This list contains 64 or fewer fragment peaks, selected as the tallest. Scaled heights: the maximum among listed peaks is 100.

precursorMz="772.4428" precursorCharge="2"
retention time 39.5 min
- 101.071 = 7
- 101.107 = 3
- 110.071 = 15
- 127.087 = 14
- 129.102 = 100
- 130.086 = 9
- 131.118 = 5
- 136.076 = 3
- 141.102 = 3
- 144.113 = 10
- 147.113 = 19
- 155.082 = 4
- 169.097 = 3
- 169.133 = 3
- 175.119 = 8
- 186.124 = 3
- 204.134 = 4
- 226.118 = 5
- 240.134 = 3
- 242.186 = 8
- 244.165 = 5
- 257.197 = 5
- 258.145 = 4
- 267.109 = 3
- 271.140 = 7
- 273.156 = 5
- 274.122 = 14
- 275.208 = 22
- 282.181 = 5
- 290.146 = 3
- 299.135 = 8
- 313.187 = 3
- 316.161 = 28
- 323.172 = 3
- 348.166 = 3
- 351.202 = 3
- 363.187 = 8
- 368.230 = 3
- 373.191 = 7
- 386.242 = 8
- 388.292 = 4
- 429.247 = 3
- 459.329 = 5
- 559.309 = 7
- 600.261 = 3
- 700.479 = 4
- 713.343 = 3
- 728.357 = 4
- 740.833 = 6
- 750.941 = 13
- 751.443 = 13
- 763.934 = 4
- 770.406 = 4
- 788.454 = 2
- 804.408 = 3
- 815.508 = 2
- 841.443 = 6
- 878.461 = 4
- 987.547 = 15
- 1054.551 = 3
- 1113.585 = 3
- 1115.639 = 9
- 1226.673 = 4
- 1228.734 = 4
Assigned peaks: {"147.11": "y1 +K", "275.21": "y2 +K", "388.29": "y3 +I", "459.33": "y4 +A", "987.55": "y9", "1115.64": "y10 +K", "1228.73": "y11 +L", "316.16": "b3 +[Carbamyl]-SGK", "429.25": "b4 +L", "129.10": "y1-H2O", "130.09": "y1-NH3", "257.20": "y2-H2O", "299.14": "b3-NH3", "763.93": "p-NH3²⁺", "313.19": "internal LQA", "101.07": "imm(Q)", "101.11": "imm(K)"}
Leading candidate: [Carbamyl]-SGKLKGDDLQAIKK
Match confidence: 99%
Chemical formula: C66H118N20O22
From protein: Heterogeneous nuclear ribonucleoproteins C1/C2 (HNRNPC, P07910)
Position in protein: 185-198
Taxon: Homo sapiens
Precursor neutral mass: 1542.871 Da

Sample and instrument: The biological source of the sample is Homo sapiens. The peptides come from proteins digested with trypsin. Fragment ions were generated by HCD.